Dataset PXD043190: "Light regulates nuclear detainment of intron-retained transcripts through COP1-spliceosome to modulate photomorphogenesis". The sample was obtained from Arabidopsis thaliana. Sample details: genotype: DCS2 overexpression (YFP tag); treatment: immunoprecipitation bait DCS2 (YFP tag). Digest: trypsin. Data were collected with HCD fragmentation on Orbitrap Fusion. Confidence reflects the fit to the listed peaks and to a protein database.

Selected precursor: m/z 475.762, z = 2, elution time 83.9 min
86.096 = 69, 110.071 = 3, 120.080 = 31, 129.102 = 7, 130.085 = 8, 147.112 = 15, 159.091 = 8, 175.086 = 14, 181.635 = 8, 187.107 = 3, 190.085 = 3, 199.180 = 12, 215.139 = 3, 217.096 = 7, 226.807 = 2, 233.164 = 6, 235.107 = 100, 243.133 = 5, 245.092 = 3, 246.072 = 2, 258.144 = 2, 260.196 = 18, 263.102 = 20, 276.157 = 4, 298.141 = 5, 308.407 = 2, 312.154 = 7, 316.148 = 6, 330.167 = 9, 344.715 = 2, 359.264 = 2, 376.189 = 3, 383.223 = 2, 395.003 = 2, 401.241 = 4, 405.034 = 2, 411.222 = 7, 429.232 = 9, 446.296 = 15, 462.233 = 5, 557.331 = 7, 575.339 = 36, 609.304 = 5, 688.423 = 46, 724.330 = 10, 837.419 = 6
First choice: DFIESVIK [very strong, 99%]
Modified residues: none
Formula: C44H71N9O14
Matched intensity: 79%
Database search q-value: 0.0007
Neutral mass: 949.509 Da
Residues whose order the peaks leave open: D1-F2
Peak assignments: 147.112 is y_1 +K, 260.196 is y_2 +I, 359.264 is y_3 +V, 446.296 is y_4 +S, 575.339 is y_5 +E, 688.423 is y_6 +I, 344.715 is y_6^2, 263.102 is b_2 +DF, 376.189 is b_3 +I, 129.102 is y_1-H2O, 130.085 is y_1-NH3, 215.139 is y_4-NH3^2, 557.331 is y_5-H2O, 245.092 is b_2-H2O, 235.107 is a_2, 187.107 is int(SV), 243.133 is int(IE), 298.141 is int(ESV-H2O), 312.154 is int(IES-H2O), 316.148 is int(ESV), 330.167 is int(IES), 429.232 is int(IESV), 86.096 is imm. L/I, 120.080 is imm. F